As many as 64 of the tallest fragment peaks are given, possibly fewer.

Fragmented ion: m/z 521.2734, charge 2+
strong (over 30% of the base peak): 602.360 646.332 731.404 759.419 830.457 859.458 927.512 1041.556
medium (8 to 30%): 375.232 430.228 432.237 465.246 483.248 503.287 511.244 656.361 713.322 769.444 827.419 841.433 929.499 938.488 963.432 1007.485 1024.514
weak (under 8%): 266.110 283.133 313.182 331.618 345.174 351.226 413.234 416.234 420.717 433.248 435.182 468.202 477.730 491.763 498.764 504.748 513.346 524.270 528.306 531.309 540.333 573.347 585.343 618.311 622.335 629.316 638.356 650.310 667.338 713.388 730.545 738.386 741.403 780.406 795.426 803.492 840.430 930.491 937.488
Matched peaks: 432.237 -> y4 | 531.309 -> y5 +V | 646.332 -> y6 +D | 759.419 -> y7 +I | 830.457 -> y8 +A | 927.512 -> y9 +P | 283.133 -> b3 +NPA | 511.244 -> b5 +ID | 629.316 -> y6-NH3 | 741.403 -> y7-H2O | 266.110 -> b3-NH3
First choice: NPAIDVPSTK
Probability: 99%
Modifications: none | Elemental formula: C45H76N12O16 | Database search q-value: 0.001 | From protein: Amine oxidase (PDIGIT_LOCUS6462, A0A9W4XIQ2) | Residues: 647-656 | Taxon: Periconia digitata | Observed mass: 1040.532 Da

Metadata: The sample under study is from Periconia digitata. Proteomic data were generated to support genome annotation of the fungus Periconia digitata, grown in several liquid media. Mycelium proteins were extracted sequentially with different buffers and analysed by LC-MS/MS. The digestion used trypsin. Tandem mass spectra were obtained on timsTOF Pro.